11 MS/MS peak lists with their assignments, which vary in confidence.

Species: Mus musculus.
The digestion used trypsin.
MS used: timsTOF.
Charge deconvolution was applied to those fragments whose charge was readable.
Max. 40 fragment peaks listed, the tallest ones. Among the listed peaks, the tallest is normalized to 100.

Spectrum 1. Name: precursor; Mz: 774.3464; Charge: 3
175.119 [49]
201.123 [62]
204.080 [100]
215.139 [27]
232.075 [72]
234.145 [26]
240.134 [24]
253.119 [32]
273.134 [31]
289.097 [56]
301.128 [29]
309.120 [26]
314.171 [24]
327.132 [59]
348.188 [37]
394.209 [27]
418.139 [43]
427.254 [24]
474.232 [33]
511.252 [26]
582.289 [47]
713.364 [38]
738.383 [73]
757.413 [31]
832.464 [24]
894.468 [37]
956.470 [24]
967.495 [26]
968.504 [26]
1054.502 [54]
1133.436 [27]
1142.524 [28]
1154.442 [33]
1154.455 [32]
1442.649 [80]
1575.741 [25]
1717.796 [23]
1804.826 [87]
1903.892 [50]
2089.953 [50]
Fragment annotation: none
Suggested sequence: not identified
Precursor neutral mass: 2320.017 Da

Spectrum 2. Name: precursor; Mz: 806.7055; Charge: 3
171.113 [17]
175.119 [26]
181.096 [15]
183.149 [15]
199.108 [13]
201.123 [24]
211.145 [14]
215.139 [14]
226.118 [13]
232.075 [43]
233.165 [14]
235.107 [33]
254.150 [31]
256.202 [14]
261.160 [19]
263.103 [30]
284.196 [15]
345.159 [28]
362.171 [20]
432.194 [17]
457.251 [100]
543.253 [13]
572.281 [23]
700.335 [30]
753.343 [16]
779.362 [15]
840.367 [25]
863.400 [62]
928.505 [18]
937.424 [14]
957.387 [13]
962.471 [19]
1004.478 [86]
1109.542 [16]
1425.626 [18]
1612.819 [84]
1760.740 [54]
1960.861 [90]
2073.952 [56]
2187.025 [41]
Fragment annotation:
175.119	y1+ +R
779.362	y7+
1004.478	y9+ +PQ
1425.626	y13+
1760.740	y16+ +GYD
937.424	y17++ +L
1960.861	y18+ +S
2073.952	y19+ +I
2187.025	y20+ +L
232.075	b2+ +AC(cam)
345.159	b3+ +L
Suggested sequence: AC(cam)LISLGYDIGNDPQGEAEFAR with a sodium ion in place of a proton (+21.982 Da); the site is not settled, 0.40; or another sequence or form, 0.60
Precursor neutral mass: 2417.095 Da

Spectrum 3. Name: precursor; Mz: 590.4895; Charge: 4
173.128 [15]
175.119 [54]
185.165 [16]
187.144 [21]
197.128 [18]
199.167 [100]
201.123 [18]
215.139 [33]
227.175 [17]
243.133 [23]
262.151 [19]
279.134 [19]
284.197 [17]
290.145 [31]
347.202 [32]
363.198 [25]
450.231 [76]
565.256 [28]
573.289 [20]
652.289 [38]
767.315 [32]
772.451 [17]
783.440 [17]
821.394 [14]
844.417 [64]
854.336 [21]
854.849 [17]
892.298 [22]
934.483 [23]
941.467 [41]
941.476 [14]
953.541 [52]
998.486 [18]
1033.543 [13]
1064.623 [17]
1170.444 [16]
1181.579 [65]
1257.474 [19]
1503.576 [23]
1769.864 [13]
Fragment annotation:
175.119	y1+ +R
262.151	y2+ +S
363.198	y3+ +T
450.231	y4+ +S
565.256	y5+ +D
652.289	y6+ +S
767.315	y7+ +D
1170.444	b11+
1257.474	b12+ +S
1503.576	b14-H2O+
Suggested sequence: SALEAESESLDSYTADSDSTSR, carrying a calcium ion in place of two protons (+37.947 Da) at an undetermined site, 0.40; or another sequence or form, 0.60
Precursor neutral mass: 2357.929 Da

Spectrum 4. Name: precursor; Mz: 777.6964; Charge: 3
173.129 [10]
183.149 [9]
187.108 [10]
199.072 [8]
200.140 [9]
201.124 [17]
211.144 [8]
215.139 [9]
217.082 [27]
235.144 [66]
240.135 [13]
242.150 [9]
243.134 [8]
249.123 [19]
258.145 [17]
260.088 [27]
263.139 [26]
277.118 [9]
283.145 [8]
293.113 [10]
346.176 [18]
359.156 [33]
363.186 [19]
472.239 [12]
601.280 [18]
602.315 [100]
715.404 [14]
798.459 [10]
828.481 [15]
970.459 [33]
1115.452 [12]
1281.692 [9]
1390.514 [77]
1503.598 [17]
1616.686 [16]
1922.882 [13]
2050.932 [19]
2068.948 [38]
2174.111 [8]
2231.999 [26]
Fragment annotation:
363.186	y3+ +SEK
602.315	y6+ +PAA
715.404	y7+ +I
828.481	y8+ +L
970.459	y18++
2068.948	y19+ +E
2231.999	y20+ +Y
263.139	b2+ +VY
1115.452	b10+
1390.514	b12+ +C(cam)D
1503.598	b13+ +I
1616.686	b14+ +L
258.145	y2-H2O+
1922.882	y18-NH3+
2050.932	y19-H2O+
235.144	a2+
173.129	SI-CO internal
183.149	IP-CO internal
199.072	SE-H2O internal
201.124	SI internal
211.144	IP internal
215.139	LE-CO internal
217.082	SE internal
240.135	PAA internal
243.134	LE internal
293.113	YE internal
359.156	AASE internal
Suggested sequence: VYEGSILEADC(cam)DILIPAASEK and a calcium ion in place of two protons (+37.947 Da), position not fixed by the fragments, 0.40; or another sequence or form, 0.60
Precursor neutral mass: 2330.067 Da

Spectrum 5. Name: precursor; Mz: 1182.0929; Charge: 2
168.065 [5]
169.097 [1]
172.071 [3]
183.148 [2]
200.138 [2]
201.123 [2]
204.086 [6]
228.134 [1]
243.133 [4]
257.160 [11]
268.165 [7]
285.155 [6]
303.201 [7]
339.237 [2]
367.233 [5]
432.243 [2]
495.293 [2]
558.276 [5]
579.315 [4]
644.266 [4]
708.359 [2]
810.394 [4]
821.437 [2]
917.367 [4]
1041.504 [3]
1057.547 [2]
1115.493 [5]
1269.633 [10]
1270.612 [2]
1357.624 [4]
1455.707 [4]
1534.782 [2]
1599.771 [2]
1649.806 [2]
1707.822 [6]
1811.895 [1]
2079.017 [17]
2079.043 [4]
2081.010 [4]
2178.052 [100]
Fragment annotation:
1269.633	y11+
1455.707	y13+ +GE
2079.017	y19+
172.071	b1+ +(cam)-N
285.155	b2+ +L
257.160	a2+
Suggested sequence: (cam)-NLPGLVQEGEPFSEEATLFTK, 0.40; or another sequence or form, 0.60
Precursor neutral mass: 2362.171 Da

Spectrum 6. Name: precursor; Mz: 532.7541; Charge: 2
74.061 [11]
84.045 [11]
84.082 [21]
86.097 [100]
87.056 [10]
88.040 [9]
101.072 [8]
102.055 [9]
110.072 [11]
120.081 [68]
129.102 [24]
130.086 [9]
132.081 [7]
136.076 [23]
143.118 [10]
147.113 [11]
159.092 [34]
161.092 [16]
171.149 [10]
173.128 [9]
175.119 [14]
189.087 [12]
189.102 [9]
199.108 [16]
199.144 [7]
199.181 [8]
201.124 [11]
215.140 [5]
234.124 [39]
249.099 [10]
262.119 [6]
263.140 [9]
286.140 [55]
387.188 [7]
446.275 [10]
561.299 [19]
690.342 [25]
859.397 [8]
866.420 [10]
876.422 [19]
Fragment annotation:
175.119	y1+ +R
446.275	y4+ +ALS
561.299	y5+ +D
690.342	y6+ +E
876.422	y7+ +W
189.087	b2+ +TS
859.397	y7-NH3+
74.061	a1+
161.092	a2+
387.188	DALS internal
84.045	imm(E-H2O)
86.097	imm(L/I)
88.040	imm(D)
102.055	imm(E)
159.092	imm(W)
Suggested sequence: TSWEDALSR, 0.99
Monoisotopic mass: 1063.4934 Da; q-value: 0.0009; Source protein: NADH-ubiquinone oxidoreductase 75 kDa subunit, mitochondrial (Ndufs1, Q91VD9); Position in protein: 317-325; Precursor neutral mass: 1063.494 Da; Order not fixed by the main ion series: T1-S2, A6-S8

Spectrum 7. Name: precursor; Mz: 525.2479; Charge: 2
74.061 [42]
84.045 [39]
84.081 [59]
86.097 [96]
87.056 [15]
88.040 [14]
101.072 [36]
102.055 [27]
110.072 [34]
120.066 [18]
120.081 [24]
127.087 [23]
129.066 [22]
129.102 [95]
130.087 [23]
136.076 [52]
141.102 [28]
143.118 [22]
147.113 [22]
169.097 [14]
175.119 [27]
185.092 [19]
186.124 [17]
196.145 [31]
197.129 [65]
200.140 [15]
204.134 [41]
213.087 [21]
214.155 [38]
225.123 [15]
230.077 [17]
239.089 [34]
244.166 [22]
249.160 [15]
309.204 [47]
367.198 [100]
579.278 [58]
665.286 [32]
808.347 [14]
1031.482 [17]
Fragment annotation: none
Suggested sequence: unknown
Precursor neutral mass: 1048.481 Da

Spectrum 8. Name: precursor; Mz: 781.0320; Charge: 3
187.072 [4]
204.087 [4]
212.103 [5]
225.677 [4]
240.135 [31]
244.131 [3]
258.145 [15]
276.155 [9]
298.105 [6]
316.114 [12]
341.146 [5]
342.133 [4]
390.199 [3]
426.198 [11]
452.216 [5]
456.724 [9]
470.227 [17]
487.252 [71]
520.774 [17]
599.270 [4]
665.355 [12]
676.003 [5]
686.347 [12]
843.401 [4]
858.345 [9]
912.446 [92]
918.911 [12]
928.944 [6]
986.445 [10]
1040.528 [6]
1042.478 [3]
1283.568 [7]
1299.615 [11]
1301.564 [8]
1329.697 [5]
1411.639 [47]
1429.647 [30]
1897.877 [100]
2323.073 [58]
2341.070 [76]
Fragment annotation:
487.252	y4+
244.131	y4++
686.347	y6+ +AQ
912.446	y8+ +PE
456.724	y8++
1040.528	y9+ +K
520.774	y9++
1299.615	y12+ +SGD
843.401	y15++ +EKE
1897.877	y17+ +PD
187.072	b2+ +EG
316.114	b3+ +E
1042.478	b9+
1301.564	b12+ +SGD
1429.647	b13+ +K
341.146	y3-H2O+
342.133	y3-NH3+
470.227	y4-NH3+
298.105	b3-H2O+
426.198	b4-H2O+
1411.639	b13-H2O+
918.911	b17-H2O++
2341.070	parent+
212.103	PN internal
240.135	EK-H2O internal
258.145	EK internal
599.270	PDEKE internal
Suggested sequence: EGEKPDEKESGDKPEAQKPNE, 0.90
Monoisotopic mass: 2340.0717 Da; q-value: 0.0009; Source protein: Hypoxia up-regulated protein 1 (Hyou1, Q9JKR6); Position in protein: 648-668; Precursor neutral mass: 2340.074 Da; Order not fixed by the main ion series: E1-G2, P5-D6, E7-E9, S10-D12, P14-E15, A16-Q17, K18-E21

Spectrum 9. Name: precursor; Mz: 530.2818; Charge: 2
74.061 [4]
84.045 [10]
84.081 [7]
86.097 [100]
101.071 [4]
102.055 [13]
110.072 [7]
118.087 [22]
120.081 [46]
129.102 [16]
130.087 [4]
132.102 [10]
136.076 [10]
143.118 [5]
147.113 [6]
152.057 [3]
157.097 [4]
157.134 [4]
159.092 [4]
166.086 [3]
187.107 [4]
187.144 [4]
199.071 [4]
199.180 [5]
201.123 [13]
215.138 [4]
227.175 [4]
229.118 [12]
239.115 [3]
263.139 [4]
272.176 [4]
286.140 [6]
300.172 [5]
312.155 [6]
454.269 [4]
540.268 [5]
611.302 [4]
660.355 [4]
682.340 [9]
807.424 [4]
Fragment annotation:
118.087	y1+ +V
199.071	b2-H2O+
312.155	b3-H2O+
540.268	b5-H2O+
102.055	a1+
286.140	VEG internal
84.045	imm(E-H2O)
86.097	imm(L/I)
Suggested sequence: ESIIDVEGVV, 0.60; or another sequence or form, 0.40
Precursor neutral mass: 1058.549 Da

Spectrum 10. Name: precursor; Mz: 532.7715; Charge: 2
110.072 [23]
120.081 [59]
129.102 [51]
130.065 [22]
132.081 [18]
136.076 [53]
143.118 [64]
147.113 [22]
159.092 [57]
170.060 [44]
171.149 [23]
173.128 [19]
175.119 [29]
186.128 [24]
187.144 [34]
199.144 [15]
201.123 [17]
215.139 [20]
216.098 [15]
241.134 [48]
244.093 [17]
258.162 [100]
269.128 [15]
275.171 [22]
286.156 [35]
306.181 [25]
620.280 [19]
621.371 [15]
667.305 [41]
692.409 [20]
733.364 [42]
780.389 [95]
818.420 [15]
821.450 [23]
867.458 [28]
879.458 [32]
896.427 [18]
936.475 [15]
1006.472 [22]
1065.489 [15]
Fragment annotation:
175.119	y1+ +R
621.371	y5+
692.409	y6+ +A
821.450	y7+ +E
936.475	y8+ +D
244.093	b2+ +(cam)-AD
216.098	a2+
136.076	imm(Y)
Suggested sequence: (cam)-ADEAYLIGR, 0.30; or another sequence or form, 0.70
Precursor neutral mass: 1063.528 Da

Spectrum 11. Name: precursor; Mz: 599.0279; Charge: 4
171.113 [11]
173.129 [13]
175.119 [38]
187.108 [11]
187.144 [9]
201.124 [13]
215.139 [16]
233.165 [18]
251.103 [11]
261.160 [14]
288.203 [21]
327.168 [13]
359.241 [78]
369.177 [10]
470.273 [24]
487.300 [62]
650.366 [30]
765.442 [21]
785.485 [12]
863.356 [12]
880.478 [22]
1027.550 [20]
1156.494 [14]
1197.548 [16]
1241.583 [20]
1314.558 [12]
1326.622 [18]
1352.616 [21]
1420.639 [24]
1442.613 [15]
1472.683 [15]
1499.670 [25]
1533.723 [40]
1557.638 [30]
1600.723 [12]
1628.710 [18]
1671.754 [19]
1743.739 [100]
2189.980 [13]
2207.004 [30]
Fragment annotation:
175.119	y1+ +R
288.203	y2+ +L
359.241	y3+ +A
487.300	y4+ +Q
650.366	y5+ +Y
2207.004	y18+
187.108	b2+ +SV
1499.670	b13+
1628.710	b14+ +E
1743.739	b15+ +D
470.273	y4-NH3+
2189.980	y18-NH3+
1600.723	a14+
173.129	SL-CO internal
187.144	IT-CO internal
201.124	SL internal
215.139	IT internal
233.165	LF-CO internal
261.160	LF internal
Suggested sequence: SVNESLNNLFITEEDYQALR with a calcium ion in place of two protons (+37.947 Da) (unlocalised), 0.40; or another sequence or form, 0.60
Precursor neutral mass: 2392.082 Da